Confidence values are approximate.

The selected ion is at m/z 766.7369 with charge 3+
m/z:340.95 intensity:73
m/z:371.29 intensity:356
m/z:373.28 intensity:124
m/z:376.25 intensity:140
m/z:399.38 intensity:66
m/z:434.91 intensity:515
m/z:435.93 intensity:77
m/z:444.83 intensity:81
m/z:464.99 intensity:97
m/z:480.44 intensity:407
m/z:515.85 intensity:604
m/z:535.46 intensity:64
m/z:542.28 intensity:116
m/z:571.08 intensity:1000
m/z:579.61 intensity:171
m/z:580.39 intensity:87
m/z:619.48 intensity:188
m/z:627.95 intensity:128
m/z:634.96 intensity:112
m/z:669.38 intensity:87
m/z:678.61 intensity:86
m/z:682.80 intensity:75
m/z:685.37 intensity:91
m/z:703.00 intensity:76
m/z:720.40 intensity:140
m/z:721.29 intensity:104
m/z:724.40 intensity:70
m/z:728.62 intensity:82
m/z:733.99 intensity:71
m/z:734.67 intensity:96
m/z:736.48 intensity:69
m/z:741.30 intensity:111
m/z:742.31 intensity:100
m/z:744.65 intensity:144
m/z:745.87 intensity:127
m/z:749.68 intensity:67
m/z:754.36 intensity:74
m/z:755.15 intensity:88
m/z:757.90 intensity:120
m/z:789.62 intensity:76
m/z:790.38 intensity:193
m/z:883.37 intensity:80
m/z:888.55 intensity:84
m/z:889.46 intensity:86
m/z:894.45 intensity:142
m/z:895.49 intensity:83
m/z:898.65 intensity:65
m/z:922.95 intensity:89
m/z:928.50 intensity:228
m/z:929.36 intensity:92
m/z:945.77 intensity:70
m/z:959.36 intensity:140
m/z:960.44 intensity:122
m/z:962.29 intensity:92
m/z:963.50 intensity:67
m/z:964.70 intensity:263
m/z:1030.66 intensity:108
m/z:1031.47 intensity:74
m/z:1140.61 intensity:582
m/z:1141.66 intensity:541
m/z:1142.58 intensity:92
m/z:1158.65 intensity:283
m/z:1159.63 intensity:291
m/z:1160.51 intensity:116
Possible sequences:
- [+229.1629]-LAQWC[+57.0215]AAQPDPSPLYPVR (very high)
Monoisotopic mass: 2297.1830 Da | Mass error: +2.6 ppm | Bonds covered: 8 of 17 | From protein: tRNA-splicing endonuclease positive effector (PAPYR_10549, A0ABQ8U5S2) | Position in protein: 2922-2939 | Organism: Paratrimastix pyriformis | Residues the ladder does not order: L1-Q3, W4-C5, P9-D10, S12-Y15, P16-R18
Peak annotations: 371.29 [y3], 464.99 [y8^2+], 480.44 [b6^2+], 515.85 [b7^2+], 542.28 [b3], 571.08 [y10^2+], 619.48 [b9-H2O^2+], 634.96 [y11^2+], 734.67 [b11^2+], 888.55 [b5], 928.50 [y8], 929.36 [y8 isotope], 964.70 [b15^2+], 1030.66 [b7], 1031.47 [b7 isotope], 1140.61 [y10], 1158.65 [b8]

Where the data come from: organism=Paratrimastix pyriformis. Sample conditions: material: cells; tmt channels: differential centrifugation subcellular fractions (LOPIT). Digestion protease: trypsin. MS instrument: Orbitrap Fusion | fragmentation: CID. MS2 resolution: low (0.5 m/z tolerance).